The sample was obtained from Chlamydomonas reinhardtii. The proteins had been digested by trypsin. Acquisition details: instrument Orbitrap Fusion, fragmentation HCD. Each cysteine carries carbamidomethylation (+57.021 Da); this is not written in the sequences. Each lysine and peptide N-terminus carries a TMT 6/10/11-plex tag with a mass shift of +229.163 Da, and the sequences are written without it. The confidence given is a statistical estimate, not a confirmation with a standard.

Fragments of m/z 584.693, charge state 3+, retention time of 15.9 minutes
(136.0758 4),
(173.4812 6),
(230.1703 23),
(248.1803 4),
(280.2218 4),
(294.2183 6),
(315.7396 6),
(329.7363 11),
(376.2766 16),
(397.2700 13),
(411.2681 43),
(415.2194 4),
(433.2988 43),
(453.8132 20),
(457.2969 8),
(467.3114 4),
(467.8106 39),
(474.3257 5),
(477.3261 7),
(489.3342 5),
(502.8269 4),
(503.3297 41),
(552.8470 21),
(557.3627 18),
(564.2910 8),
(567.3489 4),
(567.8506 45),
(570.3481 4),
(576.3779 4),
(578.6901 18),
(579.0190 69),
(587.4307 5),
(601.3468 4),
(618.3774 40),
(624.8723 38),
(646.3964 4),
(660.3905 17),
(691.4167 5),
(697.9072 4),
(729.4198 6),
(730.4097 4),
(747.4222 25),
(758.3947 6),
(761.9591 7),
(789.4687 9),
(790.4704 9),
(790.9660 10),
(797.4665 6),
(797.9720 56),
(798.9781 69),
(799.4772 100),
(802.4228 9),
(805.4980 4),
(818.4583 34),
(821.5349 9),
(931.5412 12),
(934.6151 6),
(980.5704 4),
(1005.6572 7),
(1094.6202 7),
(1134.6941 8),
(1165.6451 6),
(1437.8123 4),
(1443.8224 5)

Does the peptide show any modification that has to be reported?
No, none.

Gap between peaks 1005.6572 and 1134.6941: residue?
Observed difference: 129.0369. Matching residue: glutamate (E). Residue mass: 129.0426.

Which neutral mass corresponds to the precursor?
Neutral mass: 1751.057 Da; formula: (m/z − 1.00728) × 3.

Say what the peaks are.
376.2766 y1, 433.2988 y2, 618.3774 y4, 747.4222 y5, 818.4583 y6, 931.5412 y7, 1165.6451 y9, 587.4307 b1, 294.2183 b1(2+), 329.7363 b2(2+), 821.5349 b3, 411.2681 b3(2+), 934.6151 b4, 467.8106 b4(2+), 1005.6572 b5, 503.3297 b5(2+), 1134.6941 b6, 567.8506 b6(2+), 624.8723 b7(2+), 660.3905 b8(2+), 601.3468 y4-NH3, 578.6901 precursor-H2O(3+), 579.0190 precursor-NH3(3+), 136.0758 immonium Y, 230.1703 intact tag

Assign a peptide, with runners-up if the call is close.
#1 KAYLAENAGK	99%

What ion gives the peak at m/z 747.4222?
The annotation at m/z 747.4222 is y5, which stands for the last 5 residues (ENAGK), charge 1+.